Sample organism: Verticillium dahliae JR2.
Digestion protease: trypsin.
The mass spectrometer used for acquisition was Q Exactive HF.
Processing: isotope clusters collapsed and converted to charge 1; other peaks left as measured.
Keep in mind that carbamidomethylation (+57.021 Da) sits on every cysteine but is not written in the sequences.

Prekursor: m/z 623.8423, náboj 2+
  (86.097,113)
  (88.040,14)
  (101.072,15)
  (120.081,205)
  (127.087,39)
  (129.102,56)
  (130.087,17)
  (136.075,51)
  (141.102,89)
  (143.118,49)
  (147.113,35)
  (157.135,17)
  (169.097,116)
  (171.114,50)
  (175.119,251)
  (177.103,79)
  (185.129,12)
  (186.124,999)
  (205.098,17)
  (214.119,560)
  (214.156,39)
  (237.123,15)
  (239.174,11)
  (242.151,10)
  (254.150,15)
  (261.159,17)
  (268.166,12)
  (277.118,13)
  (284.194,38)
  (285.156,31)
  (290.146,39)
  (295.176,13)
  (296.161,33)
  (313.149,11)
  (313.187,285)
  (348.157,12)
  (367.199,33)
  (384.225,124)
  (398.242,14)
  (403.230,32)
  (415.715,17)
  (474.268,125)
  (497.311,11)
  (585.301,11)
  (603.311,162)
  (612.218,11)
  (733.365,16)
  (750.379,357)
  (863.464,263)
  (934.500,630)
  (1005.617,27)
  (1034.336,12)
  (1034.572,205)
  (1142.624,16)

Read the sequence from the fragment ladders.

Converting the precursor at m/z 623.8423 (2+) to neutral mass gives 1245.670 Da.

Series: y; read from: C-terminus; start: water plus a proton (19.018):
y1 175.119: +156.101 = R
y2 290.146: +115.027 = D
y3 403.230: +113.084 = L/I
y4 474.268: +71.038 = A
y5 603.311: +129.043 = E
y6 750.379: +147.068 = F
y7 863.464: +113.085 = L/I
y8 934.500: +71.036 = A
The gap from the last y ion to the whole peptide (MH+) is 312.18, which corresponds to an unread stretch

b series (read from the N-terminus; start 1.007, a proton):
b2 214.119: +213.112 = a gap (could be G + R, or N + V, in either order)
b3 313.187: +99.068 = V
b4 384.225: +71.038 = A
b5 497.311: +113.086 = L/I

Partial sequence: (213.112 Da)VALFEALDR. Read L as L or I.

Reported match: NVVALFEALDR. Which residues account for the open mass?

- NV: calculated 213.111, observed 213.112
Its calculated mass is 1245.672 Da, and the precursor gives 1245.670.

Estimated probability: 99%
Marked peaks: immonium L/I = 86.097 | immonium D = 88.040 | immonium F = 120.081 | internal VA-28 = 143.118 | internal AL-28 = 157.135 | internal VA = 171.114 | y1 = 175.119 | internal AL = 185.129 | a2 = 186.124 | b2 = 214.119 | internal LF = 261.159 | internal FE = 277.118 | y2 = 290.146 | b3-18 = 295.176 | b3-17 = 296.161 | b3 = 313.187 | internal FEA = 348.157 | b4-17 = 367.199 | b4 = 384.225 | y3 = 403.230 | y4 = 474.268 | b5 = 497.311 | y5-18 = 585.301 | y5 = 603.311 | y6 = 750.379 | y7 = 863.464 | y8 = 934.500